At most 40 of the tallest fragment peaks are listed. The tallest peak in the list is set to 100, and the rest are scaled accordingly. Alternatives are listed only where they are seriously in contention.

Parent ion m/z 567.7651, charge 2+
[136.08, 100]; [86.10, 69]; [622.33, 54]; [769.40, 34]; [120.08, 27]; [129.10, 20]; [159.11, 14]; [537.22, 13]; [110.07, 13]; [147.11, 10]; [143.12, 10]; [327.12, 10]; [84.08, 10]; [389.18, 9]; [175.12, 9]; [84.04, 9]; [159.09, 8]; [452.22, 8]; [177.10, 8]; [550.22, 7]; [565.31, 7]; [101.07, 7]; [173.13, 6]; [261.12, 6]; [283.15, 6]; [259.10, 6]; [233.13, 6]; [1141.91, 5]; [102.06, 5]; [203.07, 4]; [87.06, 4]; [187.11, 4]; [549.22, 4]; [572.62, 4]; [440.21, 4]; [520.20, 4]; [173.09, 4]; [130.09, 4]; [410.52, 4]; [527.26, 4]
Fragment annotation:
175.12	y1
452.22	y3
565.31	y4
622.33	y5
769.40	y6
203.07	b2
86.10	immonium L/I
87.06	immonium N
120.08	immonium F
136.08	immonium Y
Ranking:
1. SDYFGLYNR: almost certain
Mass error: +1.3 ppm
Explained intensity: 58%
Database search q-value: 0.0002
Order taken from the database: S1-D2, Y7-N8

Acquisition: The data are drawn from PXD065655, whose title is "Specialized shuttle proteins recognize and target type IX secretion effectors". Organism of origin: Flavobacterium johnsoniae. The digestion used trypsin. Measured on Q Exactive Plus. The peak lists were processed by MaxQuant, which moves fragments of known charge to their 1+ m/z.